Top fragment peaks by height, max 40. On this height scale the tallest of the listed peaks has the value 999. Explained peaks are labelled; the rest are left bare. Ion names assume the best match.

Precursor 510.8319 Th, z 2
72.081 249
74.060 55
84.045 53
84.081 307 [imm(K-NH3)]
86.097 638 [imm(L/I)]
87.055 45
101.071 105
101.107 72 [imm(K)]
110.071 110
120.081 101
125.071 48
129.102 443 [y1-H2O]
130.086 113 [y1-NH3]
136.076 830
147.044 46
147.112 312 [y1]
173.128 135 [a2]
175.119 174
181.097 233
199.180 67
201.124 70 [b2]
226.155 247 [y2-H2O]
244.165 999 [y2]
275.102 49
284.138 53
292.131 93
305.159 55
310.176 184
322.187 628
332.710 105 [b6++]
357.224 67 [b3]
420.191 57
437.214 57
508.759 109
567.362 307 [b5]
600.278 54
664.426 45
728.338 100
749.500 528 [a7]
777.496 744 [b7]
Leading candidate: SLRPLPLPK
Posterior probability: 0.99
Mods: none
Calculated mass: 1019.6492 Da
Mass error: +0.1 ppm
Share of listed intensity explained: 59%
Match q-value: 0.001
From protein: Lysine--tRNA ligase (lysS, A0ABY0TZG1)

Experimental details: Taxonomy: Maribacter sp. MAR_2009_72. Sample details: strain: MAR_2009_72 (DSM 29384); material: cells; medium: HaHa_100V with 0.3 g/L casamino acids; treatment: galactose; dose: 2 g/L; time: harvest at OD600 0.25. The protease here was trypsin. Precursors were fragmented using HCD; instrument: Q Exactive HF.